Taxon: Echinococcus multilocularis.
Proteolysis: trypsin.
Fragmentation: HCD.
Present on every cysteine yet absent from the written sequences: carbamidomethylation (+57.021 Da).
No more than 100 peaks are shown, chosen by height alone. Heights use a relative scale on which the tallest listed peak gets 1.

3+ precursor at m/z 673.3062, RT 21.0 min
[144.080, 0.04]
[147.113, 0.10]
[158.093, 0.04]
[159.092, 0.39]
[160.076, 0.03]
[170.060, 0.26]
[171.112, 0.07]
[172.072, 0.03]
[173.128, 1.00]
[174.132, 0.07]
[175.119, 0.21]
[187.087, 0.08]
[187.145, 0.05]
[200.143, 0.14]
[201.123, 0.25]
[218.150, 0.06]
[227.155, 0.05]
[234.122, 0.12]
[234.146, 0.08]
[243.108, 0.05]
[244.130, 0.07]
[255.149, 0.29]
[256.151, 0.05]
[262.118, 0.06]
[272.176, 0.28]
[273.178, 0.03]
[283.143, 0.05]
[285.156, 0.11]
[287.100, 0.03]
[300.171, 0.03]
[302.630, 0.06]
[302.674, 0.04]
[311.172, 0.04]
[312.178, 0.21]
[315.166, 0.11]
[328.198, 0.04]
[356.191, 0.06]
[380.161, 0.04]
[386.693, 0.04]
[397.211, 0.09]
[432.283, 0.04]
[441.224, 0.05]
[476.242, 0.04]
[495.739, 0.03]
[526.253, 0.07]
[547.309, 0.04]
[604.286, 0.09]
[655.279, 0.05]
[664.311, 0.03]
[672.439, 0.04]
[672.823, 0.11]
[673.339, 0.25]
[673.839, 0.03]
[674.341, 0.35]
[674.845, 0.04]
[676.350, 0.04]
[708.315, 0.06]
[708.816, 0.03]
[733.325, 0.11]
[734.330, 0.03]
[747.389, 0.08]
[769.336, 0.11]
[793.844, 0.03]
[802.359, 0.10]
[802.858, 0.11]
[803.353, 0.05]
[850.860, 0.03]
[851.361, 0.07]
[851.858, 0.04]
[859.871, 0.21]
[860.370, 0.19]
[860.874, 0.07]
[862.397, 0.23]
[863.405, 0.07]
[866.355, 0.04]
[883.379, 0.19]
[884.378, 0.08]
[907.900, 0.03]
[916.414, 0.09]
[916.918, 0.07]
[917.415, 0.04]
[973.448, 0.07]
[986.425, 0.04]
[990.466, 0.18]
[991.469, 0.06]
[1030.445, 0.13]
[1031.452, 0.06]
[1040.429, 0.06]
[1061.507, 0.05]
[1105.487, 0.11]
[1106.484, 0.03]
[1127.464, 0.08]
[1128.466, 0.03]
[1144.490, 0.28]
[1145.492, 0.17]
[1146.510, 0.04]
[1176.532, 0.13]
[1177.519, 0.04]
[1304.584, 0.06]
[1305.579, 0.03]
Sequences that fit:
1) WLDGNQQADKEEYEHR: 99%
Mods: none | Molecular formula: C86H124N26O31 | Calculated monoisotopic mass: 2016.8926 Da | Organism: Echinococcus multilocularis | Neutral mass: 2016.897 Da
Fragment annotation: 158.093: y1-NH3 | 159.092: immonium W | 175.119: y1 | 272.176: a2 | 273.178: a2 iso1 | 287.100: int DGN | 300.171: b2 | 312.178: y2 | 315.166: int ADK | 441.224: y3 | 495.739: y7^2+ | 604.286: y4 | 708.315: y11-NH3^2+ | 708.816: y11-NH3^2+ iso1 | 733.325: y5 | 734.330: y5 iso1 | 793.844: y13-NH3^2+ | 802.359: y13^2+ | 802.858: y13^2+ iso1 | 803.353: y13^2+ iso2 | 850.860: y14-H2O^2+ | 851.361: y14-NH3^2+ | 851.858: y14-NH3^2+ iso1 | 859.871: y14^2+ | 860.370: y14^2+ iso1 | 860.874: y14^2+ iso2 | 907.900: y15-NH3^2+ | 916.414: y15^2+ | 916.918: y15^2+ iso1 | 917.415: y15^2+ iso2 | 973.448: y7-NH3 | 990.466: y7 | 991.469: y7 iso1 | 1105.487: y8 | 1106.484: y8 iso1 | 1176.532: y9 | 1304.584: y10 | 1305.579: y10 iso1